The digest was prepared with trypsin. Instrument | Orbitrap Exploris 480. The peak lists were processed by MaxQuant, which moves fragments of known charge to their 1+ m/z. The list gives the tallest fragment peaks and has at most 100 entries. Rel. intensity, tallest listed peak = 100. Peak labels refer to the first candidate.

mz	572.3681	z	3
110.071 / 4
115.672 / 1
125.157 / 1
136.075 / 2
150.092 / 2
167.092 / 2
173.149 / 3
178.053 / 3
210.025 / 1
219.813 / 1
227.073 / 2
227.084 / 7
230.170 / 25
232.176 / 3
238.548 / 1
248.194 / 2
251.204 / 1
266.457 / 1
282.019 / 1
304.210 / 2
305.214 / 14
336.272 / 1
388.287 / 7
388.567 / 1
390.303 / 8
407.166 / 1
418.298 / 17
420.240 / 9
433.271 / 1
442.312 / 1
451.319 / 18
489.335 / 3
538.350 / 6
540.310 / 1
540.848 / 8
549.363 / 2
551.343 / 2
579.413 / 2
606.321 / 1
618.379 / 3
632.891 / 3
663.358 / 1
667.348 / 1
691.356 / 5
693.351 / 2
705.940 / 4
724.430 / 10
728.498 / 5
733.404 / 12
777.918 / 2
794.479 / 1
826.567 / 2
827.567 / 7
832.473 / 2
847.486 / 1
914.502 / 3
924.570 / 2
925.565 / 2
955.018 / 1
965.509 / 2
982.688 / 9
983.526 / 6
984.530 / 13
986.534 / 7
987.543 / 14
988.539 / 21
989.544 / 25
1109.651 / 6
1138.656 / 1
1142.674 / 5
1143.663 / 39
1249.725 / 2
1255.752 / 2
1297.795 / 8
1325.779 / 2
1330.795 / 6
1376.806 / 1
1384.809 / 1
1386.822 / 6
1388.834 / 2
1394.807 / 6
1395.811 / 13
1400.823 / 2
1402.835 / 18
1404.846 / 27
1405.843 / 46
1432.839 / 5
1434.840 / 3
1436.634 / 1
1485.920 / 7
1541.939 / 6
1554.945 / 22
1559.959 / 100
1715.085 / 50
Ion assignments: 451.319 y1 +K[TMTpro], 442.312 y2(2+) +K[TMTpro], 982.688 y3 +V, 549.363 y4(2+) +D, 1297.795 y6 +AE, 433.271 y6(3+), 418.298 b1 +[TMTpro]-I, 489.335 b2 +A, 618.379 b3 +E, 733.404 b4 +D, 832.473 b5 +V, 632.891 b6(2+) +K[TMTpro], 540.848 y4-NH3(2+), 390.303 a1, 1715.085 precursor, 305.214 intact tag
Candidate peptides:
1. [TMTpro]-IAEDVK[TMTpro]K[TMTpro], probability 90%
Modifications: a TMTpro tag on the N-terminus, a TMTpro tag on K6 and a TMTpro tag on K7
Molecular formula: C59[13C]21H138N12[15N]6O21
Calculated monoisotopic mass: 1714.0811 Da
Mass error: +0.8 ppm
Share of listed intensity explained: 22%
Bond coverage: 6 of 6
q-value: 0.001
Residues the ladder does not order: none